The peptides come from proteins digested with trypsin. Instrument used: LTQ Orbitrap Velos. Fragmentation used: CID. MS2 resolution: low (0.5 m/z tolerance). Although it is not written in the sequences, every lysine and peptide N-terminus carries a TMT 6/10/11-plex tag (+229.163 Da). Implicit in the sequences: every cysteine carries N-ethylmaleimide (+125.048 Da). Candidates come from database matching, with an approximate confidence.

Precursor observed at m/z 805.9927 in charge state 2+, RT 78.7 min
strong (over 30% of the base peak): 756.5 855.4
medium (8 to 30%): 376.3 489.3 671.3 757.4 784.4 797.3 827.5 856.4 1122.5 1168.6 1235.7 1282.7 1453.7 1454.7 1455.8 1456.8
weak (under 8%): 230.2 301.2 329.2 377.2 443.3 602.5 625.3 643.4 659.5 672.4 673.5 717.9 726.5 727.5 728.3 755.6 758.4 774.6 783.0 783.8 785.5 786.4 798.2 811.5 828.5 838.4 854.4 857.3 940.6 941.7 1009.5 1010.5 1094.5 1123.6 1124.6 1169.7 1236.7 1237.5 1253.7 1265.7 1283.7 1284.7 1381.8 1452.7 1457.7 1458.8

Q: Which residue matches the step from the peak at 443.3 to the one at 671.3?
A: The residue matching the gap of 228.0 is cysteine (C) with N-ethylmaleimide, residue mass 228.1.

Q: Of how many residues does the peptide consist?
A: A total of 10 residues.

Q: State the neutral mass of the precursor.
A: 1609.971 Da, calculated as (m/z − 1.00728) × 2.

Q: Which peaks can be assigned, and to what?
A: 301.2 is a1, 329.2 is b1, 376.3 is y1, 377.2 is y1 iso1, 443.3 is b2, 489.3 is y2, 602.5 is y3, 643.4 is a3, 659.5 is y4, 671.3 is b3, 672.4 is b3 iso1, 756.5 is y5, 757.4 is y5 iso1, 784.4 is b4, 785.5 is b4 iso1, 797.3 is prec-H2O++, 827.5 is y6, 828.5 is y6 iso1, 838.4 is b5-NH3, 855.4 is b5, 856.4 is b5 iso1, 940.6 is y7, 941.7 is y7 iso1, 1009.5 is b7, 1010.5 is b7 iso1, 1094.5 is a8, 1122.5 is b8, 1123.6 is b8 iso1, 1168.6 is y8, 1169.7 is y8 iso1, 1235.7 is b9, 1236.7 is b9 iso1, 1282.7 is y9, 1283.7 is y9 iso1

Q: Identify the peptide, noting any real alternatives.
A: VNCLAPGLIK (0.99)

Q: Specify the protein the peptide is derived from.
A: Dehydrogenase/reductase SDR family member 4 (Dhrs4, Q99LB2), residues 208 to 217.

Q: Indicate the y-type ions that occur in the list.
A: y1, y2, y3, y4, y5, y6, y7, y8 and y9.

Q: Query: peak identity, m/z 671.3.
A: The peak at m/z 671.3 is b3: the first 3 residues (VNC), charge 1+.

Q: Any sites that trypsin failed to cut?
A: No, none.